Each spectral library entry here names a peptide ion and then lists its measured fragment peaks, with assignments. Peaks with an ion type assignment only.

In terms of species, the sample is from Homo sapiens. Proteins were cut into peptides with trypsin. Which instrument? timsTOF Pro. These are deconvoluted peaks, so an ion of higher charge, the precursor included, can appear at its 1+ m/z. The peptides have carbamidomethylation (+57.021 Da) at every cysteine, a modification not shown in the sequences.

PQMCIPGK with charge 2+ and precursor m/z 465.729
```text
[226.120,13] = b2
[301.185,67] = y3
[357.155,17] = b3
[414.276,18] = y4
[457.221,14] = prec-NH3++
[517.186,55] = b4
[613.248,18] = b5-NH3
[630.273,27] = b5
[705.344,100] = y6
[727.328,13] = b6
[816.371,35] = y7-NH3
```
Confidence: confident